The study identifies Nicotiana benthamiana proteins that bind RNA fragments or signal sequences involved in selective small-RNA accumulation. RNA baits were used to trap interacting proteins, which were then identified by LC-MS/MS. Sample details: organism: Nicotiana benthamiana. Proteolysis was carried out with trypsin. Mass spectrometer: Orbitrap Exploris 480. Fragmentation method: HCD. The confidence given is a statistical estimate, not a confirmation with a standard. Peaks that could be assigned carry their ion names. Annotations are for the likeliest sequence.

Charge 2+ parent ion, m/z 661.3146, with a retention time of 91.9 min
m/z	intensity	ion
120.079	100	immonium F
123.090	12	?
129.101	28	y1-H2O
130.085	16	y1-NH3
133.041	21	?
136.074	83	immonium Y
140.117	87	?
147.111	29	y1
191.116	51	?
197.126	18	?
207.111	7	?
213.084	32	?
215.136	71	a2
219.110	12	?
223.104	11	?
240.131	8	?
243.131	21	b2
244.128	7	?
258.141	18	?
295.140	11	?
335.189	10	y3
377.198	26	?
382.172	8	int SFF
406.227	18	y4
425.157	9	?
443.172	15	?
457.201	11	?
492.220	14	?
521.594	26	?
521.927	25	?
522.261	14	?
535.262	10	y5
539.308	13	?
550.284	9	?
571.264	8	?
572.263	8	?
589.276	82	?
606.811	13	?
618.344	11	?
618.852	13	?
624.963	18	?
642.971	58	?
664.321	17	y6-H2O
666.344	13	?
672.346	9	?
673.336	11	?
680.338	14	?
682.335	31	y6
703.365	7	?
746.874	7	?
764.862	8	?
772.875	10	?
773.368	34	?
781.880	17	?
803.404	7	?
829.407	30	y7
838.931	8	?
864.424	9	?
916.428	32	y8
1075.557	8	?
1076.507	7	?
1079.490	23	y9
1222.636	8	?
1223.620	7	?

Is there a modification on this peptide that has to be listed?
No.

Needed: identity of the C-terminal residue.
It is lysine (K).

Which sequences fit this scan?
ELYSFFEASTK [0.90]